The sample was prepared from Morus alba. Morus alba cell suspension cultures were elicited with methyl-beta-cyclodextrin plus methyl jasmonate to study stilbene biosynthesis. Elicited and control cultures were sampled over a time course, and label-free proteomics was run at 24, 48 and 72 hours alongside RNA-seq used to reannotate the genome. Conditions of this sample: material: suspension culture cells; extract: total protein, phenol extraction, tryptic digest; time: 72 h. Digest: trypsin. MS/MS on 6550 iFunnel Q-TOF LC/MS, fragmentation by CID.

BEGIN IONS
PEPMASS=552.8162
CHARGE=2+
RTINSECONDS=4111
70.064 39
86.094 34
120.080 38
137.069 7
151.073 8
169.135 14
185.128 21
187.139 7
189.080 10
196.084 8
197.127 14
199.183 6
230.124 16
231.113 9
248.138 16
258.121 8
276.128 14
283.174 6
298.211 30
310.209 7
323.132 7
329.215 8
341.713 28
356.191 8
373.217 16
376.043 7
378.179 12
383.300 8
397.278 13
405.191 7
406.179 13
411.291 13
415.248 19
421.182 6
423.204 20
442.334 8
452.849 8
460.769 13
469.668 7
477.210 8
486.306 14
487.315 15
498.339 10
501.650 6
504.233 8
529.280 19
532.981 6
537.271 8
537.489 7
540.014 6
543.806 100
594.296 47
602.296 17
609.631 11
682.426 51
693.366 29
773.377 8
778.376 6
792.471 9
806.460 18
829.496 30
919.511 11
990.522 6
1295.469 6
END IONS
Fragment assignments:
* 70.064 = imm. P
* 86.094 = imm. L/I
* 120.080 = imm. F
* 169.135 = int PV-CO
* 197.127 = int PV
* 248.138 = a2
* 258.121 = b2-H2O
* 341.713 = y6 2+
* 356.191 = y3-NH3
* 373.217 = y3
* 405.191 = b3-H2O
* 406.179 = b3-NH3
* 415.248 = y7 2+
* 423.204 = b3
* 486.306 = y4
* 543.806 = parent-H2O 2+
* 602.296 = b5-NH3
* 682.426 = y6
* 829.496 = y7
Ranking:
* QFFPVLPTR, fairly confident
PTMs: none
Elemental formula: C54H81N13O12
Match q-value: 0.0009
Protein match: DUF642 domain-containing protein (L484_003208, W9RT32)
Residues: 193-201
Measured neutral mass: 1103.618 Da